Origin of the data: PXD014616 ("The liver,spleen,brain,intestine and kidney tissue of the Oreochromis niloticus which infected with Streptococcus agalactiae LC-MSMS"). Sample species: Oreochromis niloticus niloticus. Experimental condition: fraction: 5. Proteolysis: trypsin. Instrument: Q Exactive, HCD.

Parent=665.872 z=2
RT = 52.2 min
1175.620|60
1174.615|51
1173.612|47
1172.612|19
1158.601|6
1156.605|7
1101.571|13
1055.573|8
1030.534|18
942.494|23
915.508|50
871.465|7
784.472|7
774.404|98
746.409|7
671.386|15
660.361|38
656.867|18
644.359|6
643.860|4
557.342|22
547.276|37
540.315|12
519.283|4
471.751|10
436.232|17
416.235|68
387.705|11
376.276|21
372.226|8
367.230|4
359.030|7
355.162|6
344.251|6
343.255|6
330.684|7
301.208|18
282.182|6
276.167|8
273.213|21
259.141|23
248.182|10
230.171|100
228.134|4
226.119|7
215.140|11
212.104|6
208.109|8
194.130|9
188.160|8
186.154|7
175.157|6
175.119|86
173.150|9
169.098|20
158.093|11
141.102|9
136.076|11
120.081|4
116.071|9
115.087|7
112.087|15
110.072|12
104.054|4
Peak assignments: 104.054 = imm(M) | 112.087 = imm(R-NH3) | 141.102 = internal PA-CO | 158.093 = y1-NH3 | 169.098 = internal PA | 175.119 = y1 | 212.104 = internal NP | 215.140 = internal LT | 228.134 = internal LN | 230.171 = whole tag | 259.141 = y2-NH3 | 273.213 = a1 | 276.167 = y2 | 282.182 = internal PAL | 301.208 = b1 | 372.226 = y3-NH3 | 416.235 = b2 | 519.283 = a3 | 540.315 = y5-NH3 | 547.276 = b3 | 557.342 = y5 | 656.867 = p-H2O++ | 660.361 = b4 | 671.386 = y6 | 746.409 = a5 | 774.404 = b5 | 784.472 = y7 | 915.508 = y8 | 942.494 = b7 | 1030.534 = y9 | 1055.573 = b8
Leading candidate: [TMT6plex]-ADMLNPALTR
Chance of being right: 0.99
Alternatives: none found
Modifications: a TMT 6/10/11-plex tag on the N-terminus | Molecular formula: C54[13C]4H100N15[15N]O17S | Calculated monoisotopic mass: 1329.7278 Da | Explained intensity: 65% | Bond coverage: 8 of 9 | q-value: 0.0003 | Organism: Oreochromis niloticus | Measured neutral mass: 1329.729 Da | Order not shown by the fragments: P6-A7